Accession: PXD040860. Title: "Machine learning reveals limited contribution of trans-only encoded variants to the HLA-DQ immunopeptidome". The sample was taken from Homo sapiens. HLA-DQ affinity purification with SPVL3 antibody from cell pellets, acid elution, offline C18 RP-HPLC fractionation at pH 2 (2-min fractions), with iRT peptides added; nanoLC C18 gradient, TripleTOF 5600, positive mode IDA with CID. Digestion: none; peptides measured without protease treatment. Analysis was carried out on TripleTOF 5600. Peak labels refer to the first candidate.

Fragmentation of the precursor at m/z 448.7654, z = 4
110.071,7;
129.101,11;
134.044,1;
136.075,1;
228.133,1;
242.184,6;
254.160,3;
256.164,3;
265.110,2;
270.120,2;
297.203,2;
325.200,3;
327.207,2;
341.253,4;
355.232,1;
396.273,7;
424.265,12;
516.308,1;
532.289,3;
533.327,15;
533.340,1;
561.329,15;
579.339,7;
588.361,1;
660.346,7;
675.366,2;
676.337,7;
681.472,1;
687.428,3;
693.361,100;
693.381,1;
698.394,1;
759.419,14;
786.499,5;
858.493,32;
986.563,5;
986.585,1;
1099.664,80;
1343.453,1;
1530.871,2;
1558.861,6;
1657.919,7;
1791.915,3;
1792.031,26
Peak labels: y2 (270.120); y6 (693.381); b2 (242.184); b3 (341.253); b6 (681.472); b9 (1099.664); y6-NH3 (676.337); precursor (1792.031); internal PRA (325.200); internal VVQ (327.207); internal PRAV (424.265); internal LFRD (532.289); internal PRAVH (561.329); imm(H) (110.071)
Best candidate: LKVVQLFRDPRAVHN
Conf.: 0.90
Runners-up: none close
PTMs: none
Chemical formula: C81H134N26O20
Intensity explained: 41%
Bonds covered: 5 of 14
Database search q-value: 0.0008
Residues the ladder does not order: L1-K2, V4-L6, F7-D9, P10-V13, H14-N15